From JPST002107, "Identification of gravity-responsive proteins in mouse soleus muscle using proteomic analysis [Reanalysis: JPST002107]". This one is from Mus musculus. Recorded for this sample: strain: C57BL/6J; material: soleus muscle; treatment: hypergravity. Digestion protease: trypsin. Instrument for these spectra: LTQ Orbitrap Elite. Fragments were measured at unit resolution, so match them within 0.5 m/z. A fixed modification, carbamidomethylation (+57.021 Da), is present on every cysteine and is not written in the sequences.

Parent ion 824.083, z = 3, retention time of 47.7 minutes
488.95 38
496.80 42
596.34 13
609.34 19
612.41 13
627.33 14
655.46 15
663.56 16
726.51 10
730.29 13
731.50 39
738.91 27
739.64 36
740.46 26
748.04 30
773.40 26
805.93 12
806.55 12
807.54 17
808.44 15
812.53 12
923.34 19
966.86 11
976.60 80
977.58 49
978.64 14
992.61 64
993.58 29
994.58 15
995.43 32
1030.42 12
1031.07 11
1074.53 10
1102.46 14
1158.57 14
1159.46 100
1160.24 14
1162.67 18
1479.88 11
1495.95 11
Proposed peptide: GPP[Oxidation]GSAGSP[Oxidation]GKDGLNGLP[Oxidation]GPIGPP[Oxidation]GPR (prob. 0.30)
Matched peaks: y10+ at 976.60, y10+ isotope at 977.58, y10++ at 488.95, b17++ at 748.04, b17-H2O++ at 738.91, y16++ at 773.40, y24++ at 1102.46, y25++ at 1158.57, b8+ at 627.33, y6+ at 596.34, y22++ at 1030.42, y8+ at 806.55, b22++ at 966.86